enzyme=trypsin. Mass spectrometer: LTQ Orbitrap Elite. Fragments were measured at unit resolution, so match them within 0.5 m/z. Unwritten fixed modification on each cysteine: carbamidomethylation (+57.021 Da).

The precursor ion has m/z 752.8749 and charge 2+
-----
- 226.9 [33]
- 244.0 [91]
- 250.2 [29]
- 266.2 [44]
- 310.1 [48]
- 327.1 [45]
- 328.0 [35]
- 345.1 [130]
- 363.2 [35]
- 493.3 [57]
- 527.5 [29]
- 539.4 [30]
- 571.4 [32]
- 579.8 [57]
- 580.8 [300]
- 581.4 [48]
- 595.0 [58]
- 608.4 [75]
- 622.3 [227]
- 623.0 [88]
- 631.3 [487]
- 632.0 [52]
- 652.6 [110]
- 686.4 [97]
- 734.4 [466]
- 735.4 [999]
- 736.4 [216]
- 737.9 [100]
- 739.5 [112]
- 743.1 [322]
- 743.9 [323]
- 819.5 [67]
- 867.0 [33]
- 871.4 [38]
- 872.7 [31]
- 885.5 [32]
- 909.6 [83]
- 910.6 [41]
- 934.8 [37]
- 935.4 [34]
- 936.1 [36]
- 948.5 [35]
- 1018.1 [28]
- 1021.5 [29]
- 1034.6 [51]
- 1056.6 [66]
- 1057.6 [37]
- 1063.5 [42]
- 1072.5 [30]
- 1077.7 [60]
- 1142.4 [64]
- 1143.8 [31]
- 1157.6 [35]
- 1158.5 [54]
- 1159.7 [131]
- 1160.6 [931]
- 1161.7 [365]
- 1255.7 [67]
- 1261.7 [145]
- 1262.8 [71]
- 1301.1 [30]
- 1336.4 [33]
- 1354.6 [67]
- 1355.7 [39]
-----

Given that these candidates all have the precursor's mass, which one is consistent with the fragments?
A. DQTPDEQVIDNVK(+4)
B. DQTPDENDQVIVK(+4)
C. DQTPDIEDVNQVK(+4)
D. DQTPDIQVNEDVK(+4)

Answer: B (DQTPDENDQVIVK(+4)). b and y ions matched in the spectrum: 13 for A, 15 for B, 11 for C and 12 for D.

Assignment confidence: 99%
Marked peaks:
1160.6 y10
631.3 y11^2+
1161.7 y10 isotope
743.9 p-H2O^2+
580.8 y10^2+
622.3 y11-H2O^2+
1261.7 y11
345.1 b3
686.4 y12-H2O^2+ or b6
244.0 b2
1262.8 y11 isotope
819.5 y7
1255.7 b11
1354.6 b12
1142.4 b10
327.1 b3-H2O
1063.5 y9
1355.7 b12 isotope
363.2 y3
948.5 y8
250.2 y2